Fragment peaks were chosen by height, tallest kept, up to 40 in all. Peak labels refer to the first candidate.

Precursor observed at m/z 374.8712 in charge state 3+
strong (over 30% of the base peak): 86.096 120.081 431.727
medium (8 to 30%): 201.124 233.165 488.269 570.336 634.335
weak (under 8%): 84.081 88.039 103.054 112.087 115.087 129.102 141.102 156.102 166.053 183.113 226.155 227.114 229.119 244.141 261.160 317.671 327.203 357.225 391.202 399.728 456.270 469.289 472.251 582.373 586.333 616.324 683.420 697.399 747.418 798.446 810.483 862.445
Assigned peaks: 84.081 imm. K-NH3 | 86.096 imm. L/I | 88.039 imm. D | 112.087 imm. R-NH3 | 120.081 imm. F | 166.053 y1 | 183.113 int(IS-H2O) | 201.124 int(IS) | 226.155 int(PK) | 229.119 int(LD) | 233.165 a2 | 244.141 int(SR) | 261.160 b2 | 317.671 y5^2+ | 327.203 y3-CH4SO | 357.225 int(ISR) | 391.202 y3 | 399.728 y7-CH4SO^2+ | 431.727 y7^2+ | 456.270 y8-CH4SO^2+ | 469.289 int(SRPK) | 472.251 int(DISR) | 488.269 y8^2+ | 570.336 y5-CH4SO | 616.324 y5-H2O | 634.335 y5 | 683.420 y6-CH4SO | 747.418 y6 | 798.446 y7-CH4SO | 862.445 y7
Peptide call: FLDISRPKM(+15.99), 99%
Elemental formula: C50H83N13O14S | Backbone bonds with an ion: 6 of 8 | Taxon: Homo sapiens | Stretches of unproven order: S5-R6, P7-K8

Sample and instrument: Sample: Homo sapiens. Recorded for this sample: run type: fraction series; strain: SK-N-MC expressing HLA-A*02:01; material: cells; health: Ewing sarcoma; treatment: interferon gamma; dose: 100 IU/mL; time: 24 h; extract: HLA class I peptides (bb7.2 immunoprecipitation); fraction: 10. Data were acquired on peptides that had not been treated with a protease. Instrument = Orbitrap Fusion; fragmentation = HCD.